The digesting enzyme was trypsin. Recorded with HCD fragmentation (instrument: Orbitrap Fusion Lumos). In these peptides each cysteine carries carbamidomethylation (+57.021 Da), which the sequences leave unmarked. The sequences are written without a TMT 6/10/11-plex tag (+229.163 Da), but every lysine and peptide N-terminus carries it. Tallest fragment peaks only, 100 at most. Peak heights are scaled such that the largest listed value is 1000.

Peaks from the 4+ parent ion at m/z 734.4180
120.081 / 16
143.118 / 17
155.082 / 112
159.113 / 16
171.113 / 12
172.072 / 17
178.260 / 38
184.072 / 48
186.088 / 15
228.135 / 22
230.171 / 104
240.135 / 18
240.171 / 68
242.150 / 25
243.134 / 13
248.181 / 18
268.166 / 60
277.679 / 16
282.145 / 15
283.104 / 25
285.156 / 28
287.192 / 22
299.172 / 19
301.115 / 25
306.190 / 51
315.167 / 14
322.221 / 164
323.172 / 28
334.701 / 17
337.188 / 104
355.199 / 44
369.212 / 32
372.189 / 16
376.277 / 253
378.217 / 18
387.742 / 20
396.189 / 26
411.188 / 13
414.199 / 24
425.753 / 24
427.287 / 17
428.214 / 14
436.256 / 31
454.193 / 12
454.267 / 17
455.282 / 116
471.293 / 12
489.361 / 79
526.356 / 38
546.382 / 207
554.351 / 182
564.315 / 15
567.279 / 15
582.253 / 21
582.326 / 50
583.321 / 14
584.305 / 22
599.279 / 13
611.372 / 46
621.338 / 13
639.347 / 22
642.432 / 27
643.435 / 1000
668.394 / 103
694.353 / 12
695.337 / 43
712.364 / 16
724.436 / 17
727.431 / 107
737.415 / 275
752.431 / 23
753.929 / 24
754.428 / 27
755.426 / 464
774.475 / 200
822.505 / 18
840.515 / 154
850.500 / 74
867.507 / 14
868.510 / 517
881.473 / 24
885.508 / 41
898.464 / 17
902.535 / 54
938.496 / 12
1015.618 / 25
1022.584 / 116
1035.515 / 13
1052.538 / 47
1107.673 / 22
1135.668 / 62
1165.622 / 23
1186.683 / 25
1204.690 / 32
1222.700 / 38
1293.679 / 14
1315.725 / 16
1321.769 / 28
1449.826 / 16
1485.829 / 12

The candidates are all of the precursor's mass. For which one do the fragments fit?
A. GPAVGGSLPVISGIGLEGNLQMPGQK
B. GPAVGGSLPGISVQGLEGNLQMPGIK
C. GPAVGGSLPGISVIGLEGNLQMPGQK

B - GPAVGGSLPGISVQGLEGNLQMPGIK. Matched b and y ions per candidate: 9 for A, 24 for B and 12 for C.

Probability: 99%
Fragment ions: 376.277 is y1 | 489.361 is y2 | 546.382 is y3 | 643.435 is y4 | 322.221 is y4(2+) | 774.475 is y5 | 387.742 is y5(2+) | 902.535 is y6 | 1015.618 is y7 | 1186.683 is y9 | 1315.725 is y10 | 1485.829 is y12 | 287.192 is b1 | 455.282 is b3 | 554.351 is b4 | 611.372 is b5 | 668.394 is b6 | 755.426 is b7 | 868.510 is b8 | 1022.584 is b10 | 1135.668 is b11 | 1222.700 is b12 | 1321.769 is b13 | 1449.826 is b14 | 885.508 is y6-17 | 737.415 is b7-18 | 850.500 is b8-18 | 1204.690 is b12-18 | 427.287 is a3 | 526.356 is a4 | 727.431 is a7 | 840.515 is a8 | 1107.673 is a11 | 143.118 is int. AV-28 | 155.082 is int. PG | 171.113 is int. AV | 172.072 is int. GN | 186.088 is int. QG | 228.135 is int. VQ | 242.150 is int. LQ | 243.134 is int. LE | 268.166 is int. PAV | 283.104 is int. EGN-18 | 285.156 is int. VQG | 299.172 is int. QGL | 301.115 is int. EGN | 315.167 is int. SVQ | 355.199 is int. GSLP | 372.189 is int. SVQG | 414.199 is int. LEGN | 428.214 is int. QGLE | 454.267 is int. PGISV | 582.326 is int. PGISVQ | 230.171 is tag ion